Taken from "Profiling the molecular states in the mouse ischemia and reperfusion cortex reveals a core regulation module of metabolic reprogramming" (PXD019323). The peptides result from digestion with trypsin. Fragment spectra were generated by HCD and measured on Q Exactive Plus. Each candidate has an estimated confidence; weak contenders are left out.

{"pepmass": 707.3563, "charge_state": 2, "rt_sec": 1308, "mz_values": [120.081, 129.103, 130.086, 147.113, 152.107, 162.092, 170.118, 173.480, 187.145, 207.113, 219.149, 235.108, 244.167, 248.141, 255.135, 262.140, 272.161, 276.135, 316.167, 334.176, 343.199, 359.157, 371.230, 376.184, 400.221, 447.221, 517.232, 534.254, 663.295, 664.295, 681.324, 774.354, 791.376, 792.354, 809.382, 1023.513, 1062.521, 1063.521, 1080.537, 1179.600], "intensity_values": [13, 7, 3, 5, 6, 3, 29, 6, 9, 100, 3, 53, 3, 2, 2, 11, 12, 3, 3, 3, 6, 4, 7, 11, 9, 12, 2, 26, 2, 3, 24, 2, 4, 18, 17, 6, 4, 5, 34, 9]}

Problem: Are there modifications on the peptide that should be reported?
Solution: Yes, report hydroxyisobutyrylation on K5.

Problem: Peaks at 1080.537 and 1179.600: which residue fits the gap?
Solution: The separation is 99.063, consistent with valine (V) at residue mass 99.068.

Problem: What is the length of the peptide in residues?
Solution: It has 12 residues.

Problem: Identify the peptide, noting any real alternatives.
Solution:
1. SFVGK(hib)QFSANDK (strong)

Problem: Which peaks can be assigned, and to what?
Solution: [(147.113, "y1 +K"), (262.140, "y2 +D"), (376.184, "y3 +N"), (447.221, "y4 +A"), (534.254, "y5 +S"), (681.324, "y6 +F"), (809.382, "y7 +Q"), (1023.513, "y8 +K(hib)"), (1080.537, "y9 +G"), (1179.600, "y10 +V"), (235.108, "b2 +SF"), (334.176, "b3 +V"), (129.103, "y1-H2O"), (130.086, "y1-NH3"), (359.157, "y3-NH3"), (517.232, "y5-NH3"), (664.295, "y6-NH3"), (791.376, "y7-H2O"), (792.354, "y7-NH3"), (1062.521, "y9-H2O"), (316.167, "b3-H2O"), (207.113, "a2"), (244.167, "internal GK(hib)-CO"), (248.141, "internal QF-CO"), (272.161, "internal GK(hib)"), (276.135, "internal QF"), (343.199, "internal K(hib)Q"), (371.230, "internal VGK(hib)"), (400.221, "internal GK(hib)Q"), (120.081, "imm F"), (1063.521, "y9-H2O M+1")]

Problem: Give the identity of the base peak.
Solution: m/z 207.113 is labelled a2, which refers to the first 2 residues (SF), charge 1+, minus CO.

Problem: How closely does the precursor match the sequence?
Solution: Referenced to the computed m/z of 707.3541, the error is +3.1 ppm.

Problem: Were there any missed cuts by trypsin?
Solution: No site was missed.

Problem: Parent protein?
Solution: Phosphoglucomutase-1 (Pgm1, Q9D0F9), residues 453 to 464.